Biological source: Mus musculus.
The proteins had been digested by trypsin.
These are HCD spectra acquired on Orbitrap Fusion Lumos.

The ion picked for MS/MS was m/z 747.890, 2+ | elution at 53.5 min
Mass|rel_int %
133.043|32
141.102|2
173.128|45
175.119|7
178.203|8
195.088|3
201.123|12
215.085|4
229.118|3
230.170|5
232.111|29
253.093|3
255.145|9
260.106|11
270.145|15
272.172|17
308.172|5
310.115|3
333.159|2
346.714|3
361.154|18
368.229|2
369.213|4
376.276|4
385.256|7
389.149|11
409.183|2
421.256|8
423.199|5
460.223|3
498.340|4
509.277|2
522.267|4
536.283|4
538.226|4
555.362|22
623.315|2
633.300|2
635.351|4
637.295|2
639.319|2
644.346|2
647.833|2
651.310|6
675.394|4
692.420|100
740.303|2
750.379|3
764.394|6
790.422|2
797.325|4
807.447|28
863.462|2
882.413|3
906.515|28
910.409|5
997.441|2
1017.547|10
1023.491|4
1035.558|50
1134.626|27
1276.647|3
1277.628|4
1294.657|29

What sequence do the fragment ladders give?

The precursor ion (m/z 747.890, charge 2+) has a neutral mass of 1493.765 Da.

y ladder, read from the C-terminal end, beginning with water plus a proton (19.018):
y1 175.119: +156.101 = R
y2 272.172: +97.053 = P
y3 385.256: +113.084 = L/I
y4 498.340: +113.084 = L/I
y5 555.362: +57.022 = G
y6 692.420: +137.058 = H
y7 807.447: +115.027 = D
y8 906.515: +99.068 = V
y9 1035.558: +129.043 = E
y10 1134.626: +99.068 = V
y11 1294.657: +160.031 = C(+57.02)
Delta mass, final y ion to intact peptide (MH+): 200.12 = a gap that could be L/I + S, or T + V

Beginning at a proton (1.007), read the b ions from the N-terminus:
b2 201.123: +200.116 = a gap that could be L/I + S, or T + V
b3 361.154: +160.031 = C(+57.02)
b4 460.223: +99.069 = V
b(n) 997.441: +537.218 = an open gap

From these steps alone: <gap 200.116>C(+57.02)VEVDHGLLPR. Each L may be isoleucine.

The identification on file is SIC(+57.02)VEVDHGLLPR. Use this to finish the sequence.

The gap of 200.116 is SI, calculated 200.116.
Calculated mass 1493.766 Da; observed 1493.765 Da.

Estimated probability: 99%
Assigned peaks:
imm. C(cam) 133.043
a2 173.128
y1 175.119
int. HG 195.088
b2 201.123
int. VE 229.118
int. C(+57.02)V-CO 232.111
int. DH 253.093
y2-NH3 255.145
int. C(+57.02)V 260.106
y2 272.172
int. HGL 308.172
int. DHG 310.115
a3 333.159
y6++ 346.714
b3 361.154
y3-NH3 368.229
y3 385.256
int. C(+57.02)VE 389.149
int. VDHG 409.183
int. HGLL 421.256
int. DHGL 423.199
b4 460.223
y4 498.340
y9-H2O++ 509.277
y5 555.362
y11-NH3++ 639.319
y11++ 647.833
y6-NH3 675.394
y6 692.420
y7-NH3 790.422
y7 807.447
y8 906.515
b9 997.441
y9-H2O 1017.547
y9 1035.558
y10 1134.626
y11-H2O 1276.647
y11-NH3 1277.628
y11 1294.657